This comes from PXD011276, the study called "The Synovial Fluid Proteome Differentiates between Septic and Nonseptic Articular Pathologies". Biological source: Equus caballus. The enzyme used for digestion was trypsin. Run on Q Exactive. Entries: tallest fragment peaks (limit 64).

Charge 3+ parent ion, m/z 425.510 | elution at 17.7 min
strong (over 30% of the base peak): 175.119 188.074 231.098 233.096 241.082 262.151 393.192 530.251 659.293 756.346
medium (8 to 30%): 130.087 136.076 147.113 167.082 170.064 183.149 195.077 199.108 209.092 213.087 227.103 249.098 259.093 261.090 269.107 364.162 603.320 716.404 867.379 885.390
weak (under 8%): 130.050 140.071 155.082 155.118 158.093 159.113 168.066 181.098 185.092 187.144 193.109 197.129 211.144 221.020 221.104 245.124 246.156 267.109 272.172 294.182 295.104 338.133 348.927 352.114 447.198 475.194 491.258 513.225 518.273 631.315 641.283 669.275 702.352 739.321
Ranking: {"MEEEPEHMSR": "99%"}
Mods: none
Formula: C50H79N15O20S2
Theoretical neutral mass: 1273.5067 Da
Intensity explained: 67%
Backbone bonds with an ion: 8 of 9
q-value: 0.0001
From protein: Cell growth regulator with EF hand domain protein 1 (CGREF1, F6RYJ8)
Position in protein: 84-93
Order taken from the database: M1-E2
Ions assigned: {"y1-17": 158.093, "y1": 175.119, "int EP-28": 199.108, "int EP-18": 209.092, "int EP": 227.103, "int EE-28": 231.098, "a2": 233.096, "int EE-18": 241.082, "y2-17": 245.124, "int EH-18": 249.098, "int EE": 259.093, "b2": 261.090, "y2": 262.151, "int EH": 267.109, "int HM": 269.107, "int PEH": 364.162, "y3": 393.192, "y4-17": 513.225, "y4": 530.251, "y5-18": 641.283, "y5": 659.293, "y6-17": 739.321, "y6": 756.346, "y7-18": 867.379, "y7": 885.390}